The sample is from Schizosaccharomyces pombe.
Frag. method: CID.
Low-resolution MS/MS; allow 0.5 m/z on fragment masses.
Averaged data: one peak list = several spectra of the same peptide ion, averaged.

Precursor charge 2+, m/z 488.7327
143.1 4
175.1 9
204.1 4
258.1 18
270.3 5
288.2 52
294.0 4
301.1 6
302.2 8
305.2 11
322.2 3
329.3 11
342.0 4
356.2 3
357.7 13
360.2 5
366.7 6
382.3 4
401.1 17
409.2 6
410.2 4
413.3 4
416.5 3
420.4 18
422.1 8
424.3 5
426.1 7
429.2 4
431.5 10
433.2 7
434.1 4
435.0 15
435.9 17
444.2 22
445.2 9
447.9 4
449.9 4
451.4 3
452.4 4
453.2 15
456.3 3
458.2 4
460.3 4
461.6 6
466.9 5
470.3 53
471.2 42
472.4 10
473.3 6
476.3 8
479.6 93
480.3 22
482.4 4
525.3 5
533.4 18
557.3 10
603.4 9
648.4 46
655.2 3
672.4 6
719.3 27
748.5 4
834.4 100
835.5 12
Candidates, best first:
1) AADADIDTGK (confidence 0.99)
Modified residues: none
Chemical formula: C39H65N11O18
Calculated monoisotopic mass: 975.4509 Da
Intensity explained: 55%
Bond coverage: 8 of 9
Protein: Peroxisomal protein 2 (SPBC17D11.03c, O74758)
Residues: 93-102
Residues whose order the peaks leave open: G9-K10
Explained peaks:
834.4	y8
479.6	p-H2O^2
288.2	y3-NH3
648.4	y6
719.3	y7
444.2	b5
258.1	b3
533.4	y5
453.2	y9^2
835.5	y8+i
305.2	y3
329.3	b4
557.3	b6
445.2	b5+i
426.1	b5-H2O
672.4	b7
301.1	a4
360.2	y7^2
143.1	b2
204.1	y2